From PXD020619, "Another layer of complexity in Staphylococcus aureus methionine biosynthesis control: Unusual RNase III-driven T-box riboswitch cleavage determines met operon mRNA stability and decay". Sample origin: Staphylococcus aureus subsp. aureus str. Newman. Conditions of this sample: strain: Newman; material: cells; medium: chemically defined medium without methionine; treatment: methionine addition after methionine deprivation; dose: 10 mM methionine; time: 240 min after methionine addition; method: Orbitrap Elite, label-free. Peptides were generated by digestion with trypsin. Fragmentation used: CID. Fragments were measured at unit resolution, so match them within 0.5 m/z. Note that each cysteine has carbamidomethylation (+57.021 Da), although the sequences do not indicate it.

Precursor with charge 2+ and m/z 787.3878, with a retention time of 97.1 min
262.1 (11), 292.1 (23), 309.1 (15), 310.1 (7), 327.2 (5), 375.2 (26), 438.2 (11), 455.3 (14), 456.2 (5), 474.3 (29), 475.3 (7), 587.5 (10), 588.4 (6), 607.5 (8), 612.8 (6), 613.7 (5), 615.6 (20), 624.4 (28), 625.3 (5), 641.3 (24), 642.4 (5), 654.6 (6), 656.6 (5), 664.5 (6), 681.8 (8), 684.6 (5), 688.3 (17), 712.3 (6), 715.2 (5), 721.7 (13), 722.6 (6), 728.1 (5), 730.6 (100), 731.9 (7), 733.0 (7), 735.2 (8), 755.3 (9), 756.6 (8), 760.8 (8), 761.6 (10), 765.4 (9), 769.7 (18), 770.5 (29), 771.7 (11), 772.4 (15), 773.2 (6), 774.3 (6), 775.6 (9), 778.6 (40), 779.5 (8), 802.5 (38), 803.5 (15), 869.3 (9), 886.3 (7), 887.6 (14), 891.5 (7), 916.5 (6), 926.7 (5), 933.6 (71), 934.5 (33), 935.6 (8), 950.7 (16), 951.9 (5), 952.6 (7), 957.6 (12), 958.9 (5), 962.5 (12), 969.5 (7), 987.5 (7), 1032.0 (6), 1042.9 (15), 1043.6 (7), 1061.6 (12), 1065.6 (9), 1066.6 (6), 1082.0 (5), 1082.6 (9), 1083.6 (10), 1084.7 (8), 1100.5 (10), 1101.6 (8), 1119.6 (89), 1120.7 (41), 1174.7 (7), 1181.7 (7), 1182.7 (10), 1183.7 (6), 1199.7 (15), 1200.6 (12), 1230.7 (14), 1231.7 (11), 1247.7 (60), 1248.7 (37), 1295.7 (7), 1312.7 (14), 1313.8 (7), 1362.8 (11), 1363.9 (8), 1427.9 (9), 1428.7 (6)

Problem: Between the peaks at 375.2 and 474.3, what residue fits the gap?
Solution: It works out to 99.1, which fits valine (V) (residue mass 99.1).

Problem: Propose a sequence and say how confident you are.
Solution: NPDQWMNTIVIDK [0.99]

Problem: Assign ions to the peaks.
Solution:
y2	262.1
b3-H2O	309.1
b3	327.2
y3	375.2
b4-NH3	438.2
b4	455.3
b4 iso1	456.2
y4	474.3
y4 iso1	475.3
y5	587.5
b5-NH3 or y10 2+	624.4
b5	641.3
b5 iso1	642.4
y6	688.3
y12 2+	730.6
b6-NH3	755.3
b6	772.4
b6 iso1	773.2
parent-H2O 2+	778.6
y7	802.5
y7 iso1	803.5
b7-NH3	869.3
b7	886.3
y8-NH3	916.5
y8	933.6
y8 iso1	934.5
b8-H2O	969.5
b8	987.5
b9-H2O	1082.6
b9-NH3	1083.6
b9	1100.5
y9	1119.6
y9 iso1	1120.7
b10-H2O	1181.7
b10	1199.7
b10 iso1	1200.6
y10-NH3	1230.7
y10-NH3 iso1	1231.7
y10	1247.7
y10 iso1	1248.7
b11-NH3	1295.7
b11	1312.7
b11 iso1	1313.8
y11	1362.8
y11 iso1	1363.9

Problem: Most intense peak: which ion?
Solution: The peak at m/z 730.6 belongs to y12 2+, i.e. the last 12 residues (PDQWMNTIVIDK), charge 2+.

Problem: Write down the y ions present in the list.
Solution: y2, y3, y4, y5, y6, y7, y8, y9, y10, y11 and y12.

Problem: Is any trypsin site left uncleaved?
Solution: Zero.

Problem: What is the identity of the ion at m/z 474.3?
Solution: m/z 474.3 is labelled y4, which refers to the last 4 residues (VIDK), charge 1+.